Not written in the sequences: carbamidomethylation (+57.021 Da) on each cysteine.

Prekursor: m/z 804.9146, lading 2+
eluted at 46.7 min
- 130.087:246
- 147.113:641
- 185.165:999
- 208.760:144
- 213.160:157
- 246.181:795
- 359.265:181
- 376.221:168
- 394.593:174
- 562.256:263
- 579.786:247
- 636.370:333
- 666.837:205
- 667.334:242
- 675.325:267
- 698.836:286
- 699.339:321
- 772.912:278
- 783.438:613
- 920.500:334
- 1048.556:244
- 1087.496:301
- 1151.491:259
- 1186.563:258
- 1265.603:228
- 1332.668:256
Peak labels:
y1 +K	147.11
y2 +V	246.18
y3 +L	359.27
y6 +GGY	636.37
y7 +F	783.44
y8 +H	920.50
y10 +GA	1048.56
y13 2+ +SNM[Oxidation]	698.84
b2 +VL	213.16
b11	1087.50
y1-NH3	130.09
y13-CH4SO	1332.67
y13-CH4SO 2+	666.84
b12-CH4SO	1186.56
a2	185.17
parent-CH4SO 2+	772.91
YLV internal	376.22
y13-CH4SO 2+ isotope	667.33
y13 2+ isotope	699.34
Candidate sequences:
- VLSNM[Oxidation]GAHFGGYLVK	near certain
PTMs: oxidation on M5
Formula: C73H113N19O20S
Theoretical neutral mass: 1607.8130 Da
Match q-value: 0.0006
Source protein: Troponin T, slow skeletal muscle (Tnnt1, O88346)
Position in protein: 153-167
Stretches of unproven order: V1-L2, S3-M5, G6-A7

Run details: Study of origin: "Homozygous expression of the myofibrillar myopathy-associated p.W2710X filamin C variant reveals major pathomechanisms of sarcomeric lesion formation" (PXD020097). organism=Mus musculus. Sample details: material: soleus muscle fiber sarcoplasm, laser-microdissected; extract: tryptic digest. The peptides result from digestion with trypsin. Measurements were performed with Q Exactive as the instrument.